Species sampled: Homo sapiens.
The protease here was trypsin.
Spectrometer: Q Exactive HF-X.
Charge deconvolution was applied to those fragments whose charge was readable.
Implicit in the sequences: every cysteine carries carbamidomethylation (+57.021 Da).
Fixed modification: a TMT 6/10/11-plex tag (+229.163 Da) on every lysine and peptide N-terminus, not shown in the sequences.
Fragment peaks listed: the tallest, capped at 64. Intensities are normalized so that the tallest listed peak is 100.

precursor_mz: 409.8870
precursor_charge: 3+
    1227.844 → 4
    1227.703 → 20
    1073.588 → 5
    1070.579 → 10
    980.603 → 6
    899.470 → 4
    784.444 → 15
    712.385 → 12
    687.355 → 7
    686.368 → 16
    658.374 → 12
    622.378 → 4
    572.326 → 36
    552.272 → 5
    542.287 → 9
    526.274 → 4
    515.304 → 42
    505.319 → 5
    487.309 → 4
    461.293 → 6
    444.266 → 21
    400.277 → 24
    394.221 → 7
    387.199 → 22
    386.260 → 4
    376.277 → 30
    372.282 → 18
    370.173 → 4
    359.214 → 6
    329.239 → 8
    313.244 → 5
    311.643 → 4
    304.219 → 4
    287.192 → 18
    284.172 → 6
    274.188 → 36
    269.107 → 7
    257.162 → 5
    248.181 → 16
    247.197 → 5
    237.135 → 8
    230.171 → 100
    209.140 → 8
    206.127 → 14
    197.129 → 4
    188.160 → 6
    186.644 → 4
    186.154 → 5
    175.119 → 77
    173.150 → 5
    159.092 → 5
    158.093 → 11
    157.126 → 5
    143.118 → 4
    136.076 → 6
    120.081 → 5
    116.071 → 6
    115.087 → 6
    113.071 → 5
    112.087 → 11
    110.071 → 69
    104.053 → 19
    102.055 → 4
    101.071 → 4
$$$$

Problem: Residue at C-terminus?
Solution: That is arginine (R).

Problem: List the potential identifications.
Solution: GIDGNMHVR - near certain, 99%

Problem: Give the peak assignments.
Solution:
- 175.119: y1
- 274.188: y2
- 206.127: y3^2+
- 542.287: y4
- 287.192: b1
- 400.277: b2
- 515.304: b3
- 572.326: b4
- 686.368: b5
- 158.093: y1-17
- 257.162: y2-17
- 394.221: y3-17
- 372.282: a2
- 487.309: a3
- 658.374: a5
- 209.140: internal-HV-28
- 237.135: internal-HV
- 269.107: internal-MH
- 104.053: immonium M
- 110.071: immonium H
- 112.087: immonium R-17
- 230.171: whole tag

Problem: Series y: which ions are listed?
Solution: y1, y2, y3 and y4.

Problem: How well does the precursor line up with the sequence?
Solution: Calculated m/z: 409.8870; error: -0.1 ppm.